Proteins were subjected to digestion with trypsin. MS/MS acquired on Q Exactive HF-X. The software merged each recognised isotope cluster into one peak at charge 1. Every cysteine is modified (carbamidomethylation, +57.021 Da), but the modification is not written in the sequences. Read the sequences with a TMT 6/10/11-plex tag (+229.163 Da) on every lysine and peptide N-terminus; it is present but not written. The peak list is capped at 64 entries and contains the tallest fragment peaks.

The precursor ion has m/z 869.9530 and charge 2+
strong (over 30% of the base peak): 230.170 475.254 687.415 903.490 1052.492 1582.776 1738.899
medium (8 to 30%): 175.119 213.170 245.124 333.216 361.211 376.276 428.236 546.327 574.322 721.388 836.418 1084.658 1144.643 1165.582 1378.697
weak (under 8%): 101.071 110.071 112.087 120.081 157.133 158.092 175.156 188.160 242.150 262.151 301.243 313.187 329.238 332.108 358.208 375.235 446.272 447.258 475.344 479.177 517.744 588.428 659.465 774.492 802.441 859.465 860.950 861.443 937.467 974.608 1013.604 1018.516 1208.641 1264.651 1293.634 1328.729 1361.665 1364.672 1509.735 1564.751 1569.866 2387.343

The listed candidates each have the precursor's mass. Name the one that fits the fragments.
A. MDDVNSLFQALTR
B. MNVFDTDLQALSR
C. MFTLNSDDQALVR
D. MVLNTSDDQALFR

MNVFDTDLQALSR (B).

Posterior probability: 99%
Labelled peaks: Q immonium (101.07) | R-NH3 immonium (112.09) | F immonium (120.08) | y1-NH3 (158.09) | y1 (175.12) | tag ion (230.17) | internal-LQ (242.15) | y2-NH3 (245.12) | y2 (262.15) | internal-LQA (313.19) | internal-DTD (332.11) | a1 (333.22) | y3-NH3 (358.21) | b1 (361.21) | y3 (375.24) | y4 (446.27) | a2 (447.26) | b2 (475.25) | internal-FDTD (479.18) | a3 (546.33) | b3 (574.32) | y6 (687.42) | b4 (721.39) | y7 (802.44) | b5 (836.42) | precursor-H2O²⁺ (860.95) | precursor-NH3²⁺ (861.44) | y8 (903.49) | b6 (937.47) | y9 (1018.52) | b7 (1052.49) | b8 (1165.58) | y11 (1264.65) | b9 (1293.63) | y12-NH3 (1361.67) | b10 (1364.67) | y12 (1378.70) | precursor (1738.90)